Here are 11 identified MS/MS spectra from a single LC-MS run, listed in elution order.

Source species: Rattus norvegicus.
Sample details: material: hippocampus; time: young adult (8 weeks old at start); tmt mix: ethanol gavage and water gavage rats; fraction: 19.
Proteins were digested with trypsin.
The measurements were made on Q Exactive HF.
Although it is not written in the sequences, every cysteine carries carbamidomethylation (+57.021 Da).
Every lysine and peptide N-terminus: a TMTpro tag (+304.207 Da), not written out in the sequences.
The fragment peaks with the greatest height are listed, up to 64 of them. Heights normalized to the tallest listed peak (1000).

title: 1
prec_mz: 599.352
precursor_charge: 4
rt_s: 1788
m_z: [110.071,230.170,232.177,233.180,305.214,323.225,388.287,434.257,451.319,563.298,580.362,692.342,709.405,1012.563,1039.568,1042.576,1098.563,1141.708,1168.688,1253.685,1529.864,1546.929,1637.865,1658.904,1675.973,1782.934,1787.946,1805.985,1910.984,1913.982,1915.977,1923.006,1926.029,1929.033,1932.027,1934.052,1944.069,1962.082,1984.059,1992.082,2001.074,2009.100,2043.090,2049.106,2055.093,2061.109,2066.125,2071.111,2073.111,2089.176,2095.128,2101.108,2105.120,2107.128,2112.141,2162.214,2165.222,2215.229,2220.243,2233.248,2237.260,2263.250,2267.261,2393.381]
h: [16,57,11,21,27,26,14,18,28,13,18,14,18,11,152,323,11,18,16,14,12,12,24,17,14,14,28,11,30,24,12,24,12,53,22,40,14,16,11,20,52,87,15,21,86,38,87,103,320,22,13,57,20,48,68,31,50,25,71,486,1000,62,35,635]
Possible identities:
1) EEEKEKEEK, probable, 90%
PTMs: only the fixed ones
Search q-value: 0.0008
Precursor neutral mass: 2393.379 Da
Order not shown by the fragments: K4-E5
Peaks accounted for:
y1: 451.319
y2: 580.362
y3: 709.405
y4: 1141.708
b1: 434.257
b2: 563.298
b3: 692.342
b5: 1253.685
b8: 1944.069
cleaved tag: 305.214

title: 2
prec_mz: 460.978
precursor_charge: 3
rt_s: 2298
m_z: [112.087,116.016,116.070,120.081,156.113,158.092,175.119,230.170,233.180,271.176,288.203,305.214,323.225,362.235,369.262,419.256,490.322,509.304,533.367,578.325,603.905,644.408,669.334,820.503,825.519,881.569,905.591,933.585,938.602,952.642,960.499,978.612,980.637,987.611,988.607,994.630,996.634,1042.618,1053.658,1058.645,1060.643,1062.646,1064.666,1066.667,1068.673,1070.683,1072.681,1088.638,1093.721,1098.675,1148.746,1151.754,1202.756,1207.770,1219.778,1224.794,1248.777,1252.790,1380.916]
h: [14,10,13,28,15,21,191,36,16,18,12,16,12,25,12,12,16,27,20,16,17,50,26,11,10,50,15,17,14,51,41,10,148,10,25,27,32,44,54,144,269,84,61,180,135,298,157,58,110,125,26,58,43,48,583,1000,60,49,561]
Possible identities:
1) KGSVILR, probable, 90%
PTMs: only the fixed ones
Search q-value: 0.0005
Source protein: A-type potassium channel modulatory protein DPP6 (Dpp6, P46101)
Protein's organism: Rattus norvegicus
Precursor neutral mass: 1379.912 Da
Order not shown by the fragments: G2-S3
Peaks accounted for:
y1: 175.119
y2: 288.203
y6: 644.408
b1++: 369.262
b3: 881.569
b4: 980.637
b5: 1093.721
b6++: 603.905
y1-NH3: 158.092
y2-NH3: 271.176
a4: 952.642
prec: 1380.916
imm. R-NH3: 112.087
cleaved tag: 305.214

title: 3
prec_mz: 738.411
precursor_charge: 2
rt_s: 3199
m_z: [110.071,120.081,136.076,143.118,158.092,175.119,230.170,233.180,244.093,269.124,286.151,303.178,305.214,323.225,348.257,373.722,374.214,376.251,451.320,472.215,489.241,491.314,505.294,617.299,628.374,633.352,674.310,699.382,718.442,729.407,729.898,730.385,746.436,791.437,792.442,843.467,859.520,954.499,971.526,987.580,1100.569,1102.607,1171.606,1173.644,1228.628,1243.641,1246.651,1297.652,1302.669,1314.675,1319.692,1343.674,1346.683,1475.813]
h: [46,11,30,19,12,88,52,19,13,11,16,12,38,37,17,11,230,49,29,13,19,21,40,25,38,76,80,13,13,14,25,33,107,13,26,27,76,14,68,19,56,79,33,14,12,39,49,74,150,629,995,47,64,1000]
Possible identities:
1) AEQLLQDAQR, confident, 99%
PTMs: only the fixed ones
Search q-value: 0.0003
Source protein: Laminin subunit beta-2 (Lamb2, P15800)
Protein's organism: Rattus norvegicus
Precursor neutral mass: 1474.807 Da
Order not shown by the fragments: none
Peaks accounted for:
y1: 175.119
y2: 303.178
y3: 374.214
y4: 489.241
y5: 617.299
y6: 730.385
y7: 843.467
y8: 971.526
y9: 1100.569
b1: 376.251
b2: 505.294
b3: 633.352
b4: 746.436
b5: 859.520
b6: 987.580
b7: 1102.607
b8: 1173.644
y1-NH3: 158.092
y2-NH3: 286.151
y4-NH3: 472.215
y8-NH3: 954.499
a1: 348.257
a4: 718.442
prec-H2O++: 729.407
prec-NH3++: 729.898
prec: 1475.813
cleaved tag: 305.214

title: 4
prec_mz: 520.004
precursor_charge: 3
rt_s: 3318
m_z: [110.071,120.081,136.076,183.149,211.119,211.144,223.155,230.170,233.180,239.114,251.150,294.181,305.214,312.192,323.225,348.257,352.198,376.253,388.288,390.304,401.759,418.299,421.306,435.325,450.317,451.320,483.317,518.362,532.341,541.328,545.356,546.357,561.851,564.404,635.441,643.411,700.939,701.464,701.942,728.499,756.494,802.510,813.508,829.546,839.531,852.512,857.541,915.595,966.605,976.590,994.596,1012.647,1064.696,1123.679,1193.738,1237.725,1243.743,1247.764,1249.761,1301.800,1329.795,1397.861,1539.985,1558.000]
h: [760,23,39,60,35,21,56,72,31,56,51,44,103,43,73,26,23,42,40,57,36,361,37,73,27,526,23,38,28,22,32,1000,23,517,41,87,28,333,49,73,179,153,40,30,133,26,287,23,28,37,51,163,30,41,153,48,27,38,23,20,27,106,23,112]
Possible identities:
1) LQPLTHLK, confident, 99%
PTMs: only the fixed ones
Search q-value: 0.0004
Source protein: Protein tyrosine phosphatase domain-containing protein 1 (Ptpdc1, A6J6Y8)
Protein's organism: Rattus norvegicus
Precursor neutral mass: 1556.990 Da
Order not shown by the fragments: none
Peaks accounted for:
y1: 451.320
y2: 564.404
y3: 701.464
y4: 802.510
y4++: 401.759
y5: 915.595
y6: 1012.647
b1: 418.299
b2: 546.357
b3: 643.411
b4: 756.494
b5: 857.541
b6: 994.596
y7-NH3: 1123.679
y7-H2O++: 561.851
b5-H2O: 839.531
b6-H2O: 976.590
a1: 390.304
a2: 518.362
a4: 728.499
a5: 829.546
a6: 966.605
prec: 1558.000
int. PL-CO: 183.149
int. TH-CO: 211.119
int. PL: 211.144
int. HL-CO: 223.155
int. TH: 239.114
int. HL: 251.150
int. PLT-H2O: 294.181
int. PLT: 312.192
int. LTH: 352.198
imm. H: 110.071
cleaved tag: 305.214

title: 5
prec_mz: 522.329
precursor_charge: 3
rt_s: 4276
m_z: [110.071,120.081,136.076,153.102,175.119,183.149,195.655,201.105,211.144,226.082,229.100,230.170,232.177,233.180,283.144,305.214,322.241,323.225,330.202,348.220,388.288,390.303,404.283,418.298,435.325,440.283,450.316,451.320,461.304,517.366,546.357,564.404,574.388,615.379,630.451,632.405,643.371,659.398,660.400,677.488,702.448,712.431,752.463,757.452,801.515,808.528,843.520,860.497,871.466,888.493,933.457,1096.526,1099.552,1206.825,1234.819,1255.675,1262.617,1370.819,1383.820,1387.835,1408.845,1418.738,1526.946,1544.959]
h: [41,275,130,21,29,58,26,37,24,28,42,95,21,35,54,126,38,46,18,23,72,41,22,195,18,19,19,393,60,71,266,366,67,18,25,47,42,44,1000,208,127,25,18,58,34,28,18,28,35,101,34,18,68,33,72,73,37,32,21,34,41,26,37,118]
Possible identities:
1) IQNPMILK, confident, 99%
PTMs: only the fixed ones
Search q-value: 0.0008
Source protein: Neurobeachin (Nbea, A0A8I6AP41)
Protein's organism: Rattus norvegicus
Precursor neutral mass: 1563.965 Da
Order not shown by the fragments: none
Peaks accounted for:
y1: 451.320
y2: 564.404
y3: 677.488
y4: 808.528
b1: 418.298
b2: 546.357
b3: 660.400
b4: 757.452
b5: 888.493
b3-NH3: 643.371
b5-NH3: 871.466
a1: 390.303
a3: 632.405
a5: 860.497
int. PM-CO: 201.105
int. PM: 229.100
cleaved tag: 305.214

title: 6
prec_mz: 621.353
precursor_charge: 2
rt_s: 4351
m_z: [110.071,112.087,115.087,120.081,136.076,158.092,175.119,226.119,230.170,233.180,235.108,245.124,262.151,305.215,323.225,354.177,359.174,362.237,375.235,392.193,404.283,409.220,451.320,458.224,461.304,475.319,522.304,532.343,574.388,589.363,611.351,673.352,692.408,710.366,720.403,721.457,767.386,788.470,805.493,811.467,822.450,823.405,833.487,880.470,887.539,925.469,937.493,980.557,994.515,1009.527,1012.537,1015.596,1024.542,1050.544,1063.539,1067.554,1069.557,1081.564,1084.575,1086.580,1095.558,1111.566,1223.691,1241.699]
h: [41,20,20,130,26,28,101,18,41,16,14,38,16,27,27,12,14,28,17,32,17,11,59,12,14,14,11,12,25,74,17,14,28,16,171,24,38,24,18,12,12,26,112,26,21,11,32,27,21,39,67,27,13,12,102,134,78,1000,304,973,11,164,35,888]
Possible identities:
1) GLGGMLFSR, confident, 99%
PTMs: only the fixed ones
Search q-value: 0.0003
Source protein: DDHD domain containing 1 (Ddhd1, A0A8I5ZSB2)
Protein's organism: Rattus norvegicus
Precursor neutral mass: 1240.691 Da
Order not shown by the fragments: none
Peaks accounted for:
y1: 175.119
y2: 262.151
y3: 409.220
y4: 522.304
y6: 710.366
y7: 767.386
y8: 880.470
b1: 362.237
b2: 475.319
b3: 532.343
b4: 589.363
b5: 720.403
b6: 833.487
b7: 980.557
y1-NH3: 158.092
y2-NH3: 245.124
y3-NH3: 392.193
a5: 692.408
a6: 805.493
prec: 1241.699
imm. R-NH3: 112.087
imm. F: 120.081
cleaved tag: 305.215

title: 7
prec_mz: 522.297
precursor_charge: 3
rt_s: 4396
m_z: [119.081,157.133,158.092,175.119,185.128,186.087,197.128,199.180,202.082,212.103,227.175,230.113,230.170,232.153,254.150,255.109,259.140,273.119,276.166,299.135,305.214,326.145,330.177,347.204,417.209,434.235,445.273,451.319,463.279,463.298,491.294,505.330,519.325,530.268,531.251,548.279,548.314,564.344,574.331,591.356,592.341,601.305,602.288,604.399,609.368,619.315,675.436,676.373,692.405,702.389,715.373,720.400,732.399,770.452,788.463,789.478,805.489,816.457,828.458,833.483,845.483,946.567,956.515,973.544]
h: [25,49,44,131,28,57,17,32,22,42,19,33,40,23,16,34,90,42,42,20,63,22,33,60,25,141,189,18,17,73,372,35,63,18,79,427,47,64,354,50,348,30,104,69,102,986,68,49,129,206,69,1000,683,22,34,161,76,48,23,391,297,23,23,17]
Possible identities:
1) WTQLLANSATR, confident, 99%
PTMs: only the fixed ones
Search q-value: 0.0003
Precursor neutral mass: 1563.869 Da
Order not shown by the fragments: none
Peaks accounted for:
y1: 175.119
y2: 276.166
y3: 347.204
y4: 434.235
y5: 548.279
y6: 619.315
y7: 732.399
y8: 845.483
y9: 973.544
b1: 491.294
b2: 592.341
b3: 720.400
b4: 833.483
b5: 946.567
y1-NH3: 158.092
y2-NH3: 259.140
y3-NH3: 330.177
y4-NH3: 417.209
y5-H2O: 530.268
y5-NH3: 531.251
y6-H2O: 601.305
y6-NH3: 602.288
y7-NH3: 715.373
y8-NH3: 828.458
y9-NH3: 956.515
b2-H2O: 574.331
b3-H2O: 702.389
b4-NH3: 816.457
a1: 463.298
a2: 564.344
a3: 692.405
a4: 805.489
int. LA-CO: 157.133
int. LA: 185.128
int. AN: 186.087
int. LL-CO: 199.180
int. NS: 202.082
int. TQ-H2O: 212.103
int. LL: 227.175
int. TQ: 230.113
int. ANS-H2O: 255.109
int. ANS: 273.119
cleaved tag: 305.214

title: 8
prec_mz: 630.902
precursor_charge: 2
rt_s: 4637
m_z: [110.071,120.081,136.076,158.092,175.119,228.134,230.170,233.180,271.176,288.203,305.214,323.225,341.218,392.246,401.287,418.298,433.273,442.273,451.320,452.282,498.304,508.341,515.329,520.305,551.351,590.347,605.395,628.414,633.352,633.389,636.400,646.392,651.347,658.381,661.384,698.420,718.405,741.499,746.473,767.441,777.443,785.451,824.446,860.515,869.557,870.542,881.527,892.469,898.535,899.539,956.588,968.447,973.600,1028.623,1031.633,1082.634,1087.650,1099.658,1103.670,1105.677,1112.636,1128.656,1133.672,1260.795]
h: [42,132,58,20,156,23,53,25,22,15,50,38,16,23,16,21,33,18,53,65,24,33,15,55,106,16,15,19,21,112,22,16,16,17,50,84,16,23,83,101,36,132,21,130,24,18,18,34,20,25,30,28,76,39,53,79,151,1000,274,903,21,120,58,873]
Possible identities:
1) SQLLNLIR, probable, 90%
PTMs: only the fixed ones
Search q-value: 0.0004
Precursor neutral mass: 1259.789 Da
Order not shown by the fragments: none
Peaks accounted for:
y1: 175.119
y2: 288.203
y3: 401.287
y4: 515.329
y5: 628.414
y6: 741.499
y7: 869.557
b1: 392.246
b2: 520.305
b3: 633.389
b4: 746.473
b5: 860.515
b6: 973.600
y1-NH3: 158.092
y2-NH3: 271.176
y4-NH3: 498.304
a3: 605.395
prec: 1260.795
cleaved tag: 305.214

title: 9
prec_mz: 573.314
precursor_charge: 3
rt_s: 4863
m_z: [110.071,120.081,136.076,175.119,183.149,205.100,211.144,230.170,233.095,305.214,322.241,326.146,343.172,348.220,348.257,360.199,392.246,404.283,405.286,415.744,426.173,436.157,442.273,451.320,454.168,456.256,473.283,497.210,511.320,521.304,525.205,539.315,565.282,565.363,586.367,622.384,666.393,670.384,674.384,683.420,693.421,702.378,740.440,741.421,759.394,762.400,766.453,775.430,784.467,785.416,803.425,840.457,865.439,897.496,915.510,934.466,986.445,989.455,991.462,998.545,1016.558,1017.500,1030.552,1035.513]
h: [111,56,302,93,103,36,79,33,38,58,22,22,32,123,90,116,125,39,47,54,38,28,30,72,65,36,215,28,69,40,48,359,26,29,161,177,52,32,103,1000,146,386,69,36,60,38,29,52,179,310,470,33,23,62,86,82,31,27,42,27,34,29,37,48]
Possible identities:
1) SFYTMTPLLGQR, confident, 99%
PTMs: only the fixed ones
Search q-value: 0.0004
Source protein: Epoxide hydrolase 1 (Ephx1, P07687)
Protein's organism: Rattus norvegicus
Precursor neutral mass: 1716.920 Da
Order not shown by the fragments: G10-Q11
Peaks accounted for:
y1: 175.119
y3: 360.199
y4: 473.283
y5: 586.367
y6: 683.420
y7: 784.467
y8: 915.510
y9: 1016.558
b1: 392.246
b2: 539.315
b3: 702.378
b4: 803.425
b5: 934.466
b6: 1035.513
y3-NH3: 343.172
y4-NH3: 456.256
y6-NH3: 666.393
y7-H2O: 766.453
y8-H2O: 897.496
y9-H2O: 998.545
b2-H2O: 521.304
b4-H2O: 785.416
b6-H2O: 1017.500
a2: 511.320
a3: 674.384
a4: 775.430
int. PL-CO: 183.149
int. TM-CO: 205.100
int. PL: 211.144
int. TM: 233.095
int. YTMT: 497.210
imm. F: 120.081
imm. Y: 136.076
cleaved tag: 305.214

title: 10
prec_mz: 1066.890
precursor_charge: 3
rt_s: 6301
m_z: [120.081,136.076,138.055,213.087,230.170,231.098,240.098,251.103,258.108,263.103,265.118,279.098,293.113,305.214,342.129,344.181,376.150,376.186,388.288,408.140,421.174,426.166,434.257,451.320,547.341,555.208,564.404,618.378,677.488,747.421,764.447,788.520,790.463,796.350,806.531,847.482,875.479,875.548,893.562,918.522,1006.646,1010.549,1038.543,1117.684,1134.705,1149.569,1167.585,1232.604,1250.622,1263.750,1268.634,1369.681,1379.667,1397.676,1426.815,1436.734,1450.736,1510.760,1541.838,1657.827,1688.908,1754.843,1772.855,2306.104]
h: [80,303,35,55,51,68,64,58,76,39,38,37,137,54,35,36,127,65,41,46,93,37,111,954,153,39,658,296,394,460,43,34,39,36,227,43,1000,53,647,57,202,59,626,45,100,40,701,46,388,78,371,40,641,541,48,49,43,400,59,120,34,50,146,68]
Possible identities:
1) ELAEQYETELFDYEQLSELLK, confident, 99%
PTMs: only the fixed ones
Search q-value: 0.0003
Precursor neutral mass: 3197.648 Da
Order not shown by the fragments: none
Peaks accounted for:
y1: 451.320
y2: 564.404
y3: 677.488
y4: 806.531
y5: 893.562
y6: 1006.646
y7: 1134.705
y8: 1263.750
y9: 1426.815
y10: 1541.838
y11: 1688.908
b1: 434.257
b2: 547.341
b3: 618.378
b4: 747.421
b5: 875.479
b6: 1038.543
b7: 1167.585
b8: 1268.634
b9: 1397.676
b10: 1510.760
b11: 1657.827
b12: 1772.855
b16: 2306.104
y4-H2O: 788.520
y5-H2O: 875.548
y7-NH3: 1117.684
b7-H2O: 1149.569
b8-H2O: 1250.622
b9-H2O: 1379.667
b12-H2O: 1754.843
a5: 847.482
a6: 1010.549
a9: 1369.681
int. ET-H2O: 213.087
int. ET: 231.098
int. EQ-H2O: 240.098
int. DY-CO: 251.103
int. EQ: 258.108
int. FD: 263.103
int. YE-CO: 265.118
int. DY: 279.098
int. YE: 293.113
int. TEL: 344.181
int. LFD: 376.186
int. DYE: 408.140
int. EQY: 421.174
int. FDY: 426.166
int. FDYE: 555.208
imm. F: 120.081
imm. Y: 136.076
cleaved tag: 305.214

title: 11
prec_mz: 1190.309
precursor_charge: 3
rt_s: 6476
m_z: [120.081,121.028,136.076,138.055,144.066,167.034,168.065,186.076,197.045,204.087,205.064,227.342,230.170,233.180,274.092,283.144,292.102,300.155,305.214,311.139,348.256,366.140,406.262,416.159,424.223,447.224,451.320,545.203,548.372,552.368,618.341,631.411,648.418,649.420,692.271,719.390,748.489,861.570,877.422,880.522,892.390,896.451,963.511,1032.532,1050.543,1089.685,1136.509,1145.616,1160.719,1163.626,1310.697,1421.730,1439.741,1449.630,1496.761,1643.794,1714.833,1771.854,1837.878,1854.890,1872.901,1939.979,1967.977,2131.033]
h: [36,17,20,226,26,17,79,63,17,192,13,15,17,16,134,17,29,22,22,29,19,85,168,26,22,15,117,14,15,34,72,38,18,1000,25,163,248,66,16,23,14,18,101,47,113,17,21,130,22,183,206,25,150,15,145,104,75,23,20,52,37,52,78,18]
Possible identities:
1) TPDTPFSLFEGM[+15.9949]AGTIYFLADLLVPTK, confident, 99%
PTMs: oxidation on M12
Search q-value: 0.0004
Source protein: Glutathione S-transferase LANCL1 (Lancl1, Q9QX69)
Protein's organism: Rattus norvegicus
Precursor neutral mass: 3567.905 Da
Order not shown by the fragments: P2-D3, P5-F6, I16-L19, D21-L22
Peaks accounted for:
y1: 451.320
y2: 552.368
y3: 649.420
y4: 748.489
y5: 861.570
y7: 1089.685
y8: 1160.719
b1: 406.262
b3: 618.341
b4: 719.390
b6: 963.511
b7: 1050.543
b8: 1163.626
b9: 1310.697
b10: 1439.741
b11: 1496.761
b12: 1643.794
b13: 1714.833
b14: 1771.854
b15: 1872.901
y3-H2O: 631.411
b7-H2O: 1032.532
b8-H2O: 1145.616
b10-H2O: 1421.730
b15-H2O: 1854.890
b16-H2O: 1967.977
b17-H2O: 2131.033
int. GM[+15.9949]: 205.064
int. YF-CO: 283.144
int. LAD: 300.155
int. YF: 311.139
int. IYF: 424.223
int. LFEG: 447.224
imm. F: 120.081
imm. Y: 136.076
cleaved tag: 305.214